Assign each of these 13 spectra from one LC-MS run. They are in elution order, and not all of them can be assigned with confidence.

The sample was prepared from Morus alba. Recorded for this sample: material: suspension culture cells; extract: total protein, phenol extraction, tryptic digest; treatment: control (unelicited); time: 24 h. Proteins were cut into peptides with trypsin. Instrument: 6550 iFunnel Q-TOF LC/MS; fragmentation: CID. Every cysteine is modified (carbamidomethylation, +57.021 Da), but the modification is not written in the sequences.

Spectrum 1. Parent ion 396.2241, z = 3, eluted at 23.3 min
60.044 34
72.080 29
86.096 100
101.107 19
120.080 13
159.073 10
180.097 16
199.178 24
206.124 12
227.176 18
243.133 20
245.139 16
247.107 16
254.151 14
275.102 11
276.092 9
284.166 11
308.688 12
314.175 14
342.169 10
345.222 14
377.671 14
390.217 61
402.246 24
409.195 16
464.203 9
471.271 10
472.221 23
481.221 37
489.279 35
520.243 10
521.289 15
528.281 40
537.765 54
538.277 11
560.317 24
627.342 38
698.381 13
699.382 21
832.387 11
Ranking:
- KLDGGGVASGGLR (confidence 0.90)
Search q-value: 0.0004
From protein: 3-deoxy-8-phosphooctulonate synthase (A0A089Q605)
Location: 206-218
Neutral mass: 1185.650 Da
What each peak is: L/I immonium 86.096, precursor-H2O³⁺ 390.217, b6 528.281, b7 627.342, y5 489.279, S immonium 60.044, V immonium 72.080, y4 402.246, y6 560.317, y8-NH3 699.382, a1 101.107, y5²⁺ 245.139, y3 345.222, b7²⁺ 314.175, b8 698.381, y5-H2O 471.271

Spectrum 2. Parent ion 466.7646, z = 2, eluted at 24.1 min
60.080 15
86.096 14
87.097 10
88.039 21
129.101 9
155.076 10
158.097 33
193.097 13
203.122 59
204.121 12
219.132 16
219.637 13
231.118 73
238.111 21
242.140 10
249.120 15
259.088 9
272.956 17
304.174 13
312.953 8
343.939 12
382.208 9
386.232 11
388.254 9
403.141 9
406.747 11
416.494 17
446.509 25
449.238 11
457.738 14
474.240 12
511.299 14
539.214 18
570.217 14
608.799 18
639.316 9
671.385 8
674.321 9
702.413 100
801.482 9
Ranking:
- MVAATAAVAK (confidence 0.90)
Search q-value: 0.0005
From protein: DUF7725 domain-containing protein (L484_002581, W9QXQ0)
Location: 700-709
Neutral mass: 931.515 Da
What each peak is: y8 702.413, b2 231.118, a2 203.122, b5 474.240, y9 801.482, y4 388.254, y1-H2O 129.101

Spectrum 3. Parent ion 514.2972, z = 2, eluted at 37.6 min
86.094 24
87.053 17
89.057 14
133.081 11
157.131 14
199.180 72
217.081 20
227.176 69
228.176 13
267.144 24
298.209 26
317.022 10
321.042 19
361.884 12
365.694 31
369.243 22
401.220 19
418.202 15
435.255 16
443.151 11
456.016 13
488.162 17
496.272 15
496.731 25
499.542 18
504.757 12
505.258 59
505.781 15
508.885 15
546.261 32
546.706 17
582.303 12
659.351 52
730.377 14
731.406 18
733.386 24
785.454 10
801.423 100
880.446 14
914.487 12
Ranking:
- LLAALQENR (confidence 0.99)
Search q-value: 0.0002
Neutral mass: 1026.580 Da
What each peak is: y7 801.423, a2 199.180, b2 227.176, y5 659.351, y4 546.261, y6²⁺ 365.694, b3 298.209, L/I immonium 86.094, b4 369.243, y7²⁺ 401.220, precursor-NH3²⁺ 505.781, y3 418.202, y6 730.377, y8 914.487

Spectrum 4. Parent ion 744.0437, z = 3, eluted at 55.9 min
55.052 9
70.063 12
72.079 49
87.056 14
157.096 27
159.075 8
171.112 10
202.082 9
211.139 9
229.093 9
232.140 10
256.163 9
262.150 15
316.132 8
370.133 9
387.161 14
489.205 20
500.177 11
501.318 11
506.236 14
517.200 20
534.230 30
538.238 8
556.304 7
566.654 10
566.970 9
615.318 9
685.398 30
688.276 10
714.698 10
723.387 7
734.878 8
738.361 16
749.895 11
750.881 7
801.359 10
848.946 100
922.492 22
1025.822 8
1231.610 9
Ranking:
- ASNNFPTPLEVSNKDDVAVGR (confidence 0.90)
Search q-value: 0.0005
From protein: aspartate-semialdehyde dehydrogenase (L484_005522, W9R0S2)
Location: 318-338
Neutral mass: 2229.109 Da
What each peak is: y16²⁺ 848.946, V immonium 72.079, b5 534.230, internal-VG 157.096, y17²⁺ 922.492, b5-NH3 517.200, precursor-NH3³⁺ 738.361, N immonium 87.056, b4 387.161, a5 506.236, P immonium 70.063, y5 501.318, y14²⁺ 749.895, y2 232.140, internal-VA 171.112, internal-NN 229.093, internal-SN 202.082, b4-NH3 370.133, b2 159.075

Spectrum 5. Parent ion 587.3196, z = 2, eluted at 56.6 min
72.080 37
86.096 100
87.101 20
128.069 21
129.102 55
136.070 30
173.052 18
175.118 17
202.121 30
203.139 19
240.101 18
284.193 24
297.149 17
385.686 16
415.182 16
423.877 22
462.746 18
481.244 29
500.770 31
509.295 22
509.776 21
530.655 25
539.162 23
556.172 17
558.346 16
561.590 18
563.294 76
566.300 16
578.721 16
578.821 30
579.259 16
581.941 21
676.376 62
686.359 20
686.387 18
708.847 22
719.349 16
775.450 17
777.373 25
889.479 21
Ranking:
- GVQNVIGMSLR (confidence 0.90)
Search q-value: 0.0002
From protein: Glycoside hydrolase family 5 domain-containing protein (L484_027655, W9RKI9)
Location: 202-212
Neutral mass: 1172.625 Da
What each peak is: L/I immonium 86.096, y5 563.294, y6 676.376, a2 129.102, V immonium 72.080, y8 889.479, L/I immonium iso1 87.101, y1 175.118, y7 775.450

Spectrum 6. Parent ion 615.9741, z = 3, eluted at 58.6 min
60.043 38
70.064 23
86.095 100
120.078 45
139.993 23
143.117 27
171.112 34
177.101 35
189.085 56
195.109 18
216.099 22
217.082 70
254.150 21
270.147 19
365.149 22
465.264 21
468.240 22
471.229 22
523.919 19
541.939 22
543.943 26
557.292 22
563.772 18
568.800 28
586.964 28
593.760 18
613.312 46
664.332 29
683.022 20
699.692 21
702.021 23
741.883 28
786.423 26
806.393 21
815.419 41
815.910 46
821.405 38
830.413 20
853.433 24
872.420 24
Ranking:
- SEFGSIVWSNAEHQVR (confidence 0.90)
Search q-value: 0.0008
From protein: Subtilisin-like protease (L484_027403, W9R6D5)
Location: 736-751
Neutral mass: 1844.900 Da
What each peak is: L/I immonium 86.095, b2 217.082, a2 189.085, y10²⁺ 613.312, F immonium 120.078, y14²⁺ 815.419, a1 60.043, y15³⁺ 586.964, y13²⁺ 741.883, y14³⁺ 543.943, y7 853.433, y14-H2O²⁺ 806.393, y9²⁺ 563.772

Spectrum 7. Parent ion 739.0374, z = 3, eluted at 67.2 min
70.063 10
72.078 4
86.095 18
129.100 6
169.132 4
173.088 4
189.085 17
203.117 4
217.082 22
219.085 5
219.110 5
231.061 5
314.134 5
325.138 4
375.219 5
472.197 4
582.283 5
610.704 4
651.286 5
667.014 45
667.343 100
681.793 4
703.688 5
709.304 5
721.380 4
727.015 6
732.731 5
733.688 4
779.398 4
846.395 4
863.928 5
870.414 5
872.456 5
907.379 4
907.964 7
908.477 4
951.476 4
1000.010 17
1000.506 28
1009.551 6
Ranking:
- SEPSASVELNSHNFDELVIK (confidence 0.90)
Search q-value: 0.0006
From protein: protein disulfide-isomerase (L484_009835, W9SCL0)
Location: 157-176
Neutral mass: 2214.090 Da
What each peak is: y18²⁺ iso1 1000.506, b2 217.082, L/I immonium 86.095, y18²⁺ 1000.010, a2 189.085, P immonium 70.063, y16²⁺ 907.964, b3 314.134, y15²⁺ 872.456, y15-NH3²⁺ 863.928, V immonium 72.078, y17²⁺ 951.476, y13²⁺ 779.398, b5 472.197

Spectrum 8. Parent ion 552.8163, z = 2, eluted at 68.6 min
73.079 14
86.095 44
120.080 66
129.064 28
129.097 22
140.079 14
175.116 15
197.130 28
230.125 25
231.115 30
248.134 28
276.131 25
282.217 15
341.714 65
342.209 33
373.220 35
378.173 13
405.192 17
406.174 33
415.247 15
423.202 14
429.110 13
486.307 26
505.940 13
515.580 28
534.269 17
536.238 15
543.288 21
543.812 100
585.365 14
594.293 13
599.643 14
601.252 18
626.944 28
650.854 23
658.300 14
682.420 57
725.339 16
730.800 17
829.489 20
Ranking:
- QFFPVLPTR (confidence 0.99)
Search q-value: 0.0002
From protein: DUF642 domain-containing protein (L484_003208, W9RT32)
Location: 193-201
Neutral mass: 1103.618 Da
What each peak is: precursor-H2O²⁺ 543.812, F immonium 120.080, y6²⁺ 341.714, y6 682.420, L/I immonium 86.095, y3 373.220, b3-NH3 406.174, a2 248.134, y4 486.307, b2 276.131, y7 829.489, b3-H2O 405.192, y7²⁺ 415.247, y1 175.116, b3 423.202, y5 585.365

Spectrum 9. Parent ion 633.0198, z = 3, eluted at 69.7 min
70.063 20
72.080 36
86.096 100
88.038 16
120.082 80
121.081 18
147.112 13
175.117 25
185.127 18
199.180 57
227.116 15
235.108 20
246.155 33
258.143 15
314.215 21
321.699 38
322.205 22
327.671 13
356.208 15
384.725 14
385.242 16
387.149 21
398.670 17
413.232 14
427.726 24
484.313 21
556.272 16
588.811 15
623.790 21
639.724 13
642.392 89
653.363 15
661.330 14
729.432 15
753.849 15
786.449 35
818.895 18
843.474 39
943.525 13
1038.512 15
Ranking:
- LISAVIAEADAGGSPSLVAR (confidence 0.90)
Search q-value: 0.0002
From protein: Far upstream element-binding protein 3 (L484_026110, W9RG82)
Location: 238-257
Neutral mass: 1896.038 Da
What each peak is: L/I immonium 86.096, y6 642.392, a2 199.180, y9 843.474, y6²⁺ 321.699, V immonium 72.080, y8 786.449, y2 246.155, y1 175.117, b5 484.313, internal-AEAD 387.149, P immonium 70.063, internal-IA 185.127, D immonium 88.038, b4 385.242, internal-SAV 258.143, y7 729.432, y7-H2O²⁺ 356.208, y8-H2O²⁺ 384.725, y9-H2O²⁺ 413.232

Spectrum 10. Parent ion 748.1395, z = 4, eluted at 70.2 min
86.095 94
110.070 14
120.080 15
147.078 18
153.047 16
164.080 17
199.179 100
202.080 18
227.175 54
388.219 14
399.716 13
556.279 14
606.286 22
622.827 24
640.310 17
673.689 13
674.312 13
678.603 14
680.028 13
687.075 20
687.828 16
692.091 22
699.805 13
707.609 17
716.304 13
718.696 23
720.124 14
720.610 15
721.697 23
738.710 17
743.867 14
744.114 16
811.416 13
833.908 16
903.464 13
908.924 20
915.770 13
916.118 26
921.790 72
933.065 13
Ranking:
- LIGQFNYHHTIGDIHAFIDASRPGGPR (confidence 0.60)
Neutral mass: 2988.529 Da
What each peak is: a2 199.179, L/I immonium 86.095, y25³⁺ 921.790, b2 227.175, y20³⁺ 718.696, precursor-NH3⁴⁺ iso1 744.114, F immonium 120.080, H immonium 110.070, precursor-NH3⁴⁺ 743.867

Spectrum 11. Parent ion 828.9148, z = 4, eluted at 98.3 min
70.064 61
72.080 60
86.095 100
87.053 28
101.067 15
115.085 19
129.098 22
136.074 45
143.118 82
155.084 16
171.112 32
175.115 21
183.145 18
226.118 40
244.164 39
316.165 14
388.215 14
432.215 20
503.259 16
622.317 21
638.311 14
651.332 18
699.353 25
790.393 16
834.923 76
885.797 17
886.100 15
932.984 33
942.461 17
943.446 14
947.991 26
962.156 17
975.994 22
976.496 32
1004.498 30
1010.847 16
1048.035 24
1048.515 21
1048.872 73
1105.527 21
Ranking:
- WEIDGLVEYISGGPQPGGMYFAVAHGVHAVR (confidence 0.90)
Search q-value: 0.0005
From protein: DUF642 domain-containing protein (L484_003208, W9RT32)
Location: 66-96
Neutral mass: 3311.630 Da
What each peak is: L/I immonium 86.095, internal-GL-CO 143.118, y16²⁺ 834.923, P immonium 70.064, V immonium 72.080, Y immonium 136.074, internal-PQ 226.118, internal-GL 171.112, y19²⁺ iso1 976.496, y20²⁺ 1004.498, y21²⁺ 1048.035, y19²⁺ 975.994, b9 1105.527, y28³⁺ 962.156, b8 942.461, y7²⁺ 388.215

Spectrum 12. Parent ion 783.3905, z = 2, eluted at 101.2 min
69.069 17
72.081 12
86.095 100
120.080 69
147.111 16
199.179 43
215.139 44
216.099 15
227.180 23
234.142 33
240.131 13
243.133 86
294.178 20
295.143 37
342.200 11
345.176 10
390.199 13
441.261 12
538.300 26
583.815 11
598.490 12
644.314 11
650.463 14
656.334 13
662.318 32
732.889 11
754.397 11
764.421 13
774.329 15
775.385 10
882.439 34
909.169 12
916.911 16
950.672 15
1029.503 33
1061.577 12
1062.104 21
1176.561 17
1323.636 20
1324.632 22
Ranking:
- LEFFFETNPFFK (confidence 0.99)
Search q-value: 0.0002
From protein: DNA repair protein recA-3-like protein (L484_027294, W9QJR4)
Location: 171-182
Neutral mass: 1564.766 Da
What each peak is: L/I immonium 86.095, b2 243.133, F immonium 120.080, a2 215.139, internal-FF 295.143, y7 882.439, y8 1029.503, y10²⁺ 662.318, y4 538.300, y10 iso1 1324.632, y2 294.178, y10 1323.636, y9 1176.561, y1 147.111, b3 390.199

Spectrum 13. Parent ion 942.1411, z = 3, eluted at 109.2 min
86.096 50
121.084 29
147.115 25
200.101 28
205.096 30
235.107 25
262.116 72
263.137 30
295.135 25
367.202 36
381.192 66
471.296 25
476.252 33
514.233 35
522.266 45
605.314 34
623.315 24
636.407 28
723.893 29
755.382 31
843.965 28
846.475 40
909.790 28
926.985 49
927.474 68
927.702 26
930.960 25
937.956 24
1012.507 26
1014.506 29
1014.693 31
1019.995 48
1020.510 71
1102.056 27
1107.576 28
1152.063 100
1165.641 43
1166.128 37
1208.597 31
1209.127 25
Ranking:
- GFGFITYADPSVVDMVIEDTHVINGK (confidence 0.90)
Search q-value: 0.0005
From protein: Heterogeneous nuclear ribonucleoprotein 27C (L484_014869, W9S209)
Location: 61-86
Neutral mass: 2823.401 Da
What each peak is: y21²⁺ 1152.063, b3 262.116, L/I immonium 86.096, y17²⁺ 926.985, y19²⁺ 1019.995, b5 522.266, b6-H2O 605.314, y22²⁺ 1208.597, b2 205.096, y10-H2O 1107.576, y9 1012.507, y1 147.115, b6 623.315